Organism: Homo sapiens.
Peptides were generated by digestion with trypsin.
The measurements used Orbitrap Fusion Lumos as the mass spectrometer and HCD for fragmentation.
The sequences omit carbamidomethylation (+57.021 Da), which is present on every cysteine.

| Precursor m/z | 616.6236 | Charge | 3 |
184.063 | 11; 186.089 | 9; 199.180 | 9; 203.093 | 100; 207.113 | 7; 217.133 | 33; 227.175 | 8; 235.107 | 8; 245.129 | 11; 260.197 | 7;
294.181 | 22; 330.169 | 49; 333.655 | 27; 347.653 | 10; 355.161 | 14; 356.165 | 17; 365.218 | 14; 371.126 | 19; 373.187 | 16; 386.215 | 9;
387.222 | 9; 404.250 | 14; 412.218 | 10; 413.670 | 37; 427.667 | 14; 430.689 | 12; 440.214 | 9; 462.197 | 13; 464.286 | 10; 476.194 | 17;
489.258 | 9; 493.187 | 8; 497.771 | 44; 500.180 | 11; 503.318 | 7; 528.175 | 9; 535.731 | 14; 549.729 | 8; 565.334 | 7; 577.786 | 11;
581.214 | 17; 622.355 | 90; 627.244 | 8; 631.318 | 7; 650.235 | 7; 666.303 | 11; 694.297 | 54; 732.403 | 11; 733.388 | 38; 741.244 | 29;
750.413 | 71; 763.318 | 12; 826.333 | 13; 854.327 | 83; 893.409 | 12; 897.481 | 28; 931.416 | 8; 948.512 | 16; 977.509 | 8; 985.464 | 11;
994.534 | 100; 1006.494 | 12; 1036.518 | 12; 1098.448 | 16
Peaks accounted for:
m/z 294.181: y2
m/z 365.218: y3
m/z 464.286: y4
m/z 565.334: y5
m/z 622.355: y6
m/z 750.413: y7
m/z 897.481: y8
m/z 994.534: y9
m/z 497.771: y9^2
m/z 577.786: y10^2
m/z 581.214: b5
m/z 694.297: b6
m/z 347.653: b6^2
m/z 854.327: b7
m/z 427.667: b7^2
m/z 476.194: b8^2
m/z 1098.448: b9
m/z 549.729: b9^2
m/z 732.403: y7-18
m/z 733.388: y7-17
m/z 977.509: y9-17
m/z 489.258: y9-17^2
m/z 666.303: a6
m/z 826.333: a7
m/z 217.133: int PF-28
m/z 245.129: int PF
m/z 373.187: int PFQ
Plausible peptides: {"GPHCEICPFQGTVAFK": "99%"}
Calculated mass: 1846.8495 Da; Mass error: -0.3 ppm; Cleavages seen: 10 of 15; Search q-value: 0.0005; Protein's organism: Homo sapiens; Observed mass: 1846.849 Da; Residues whose order the peaks leave open: G1-E5, F15-K16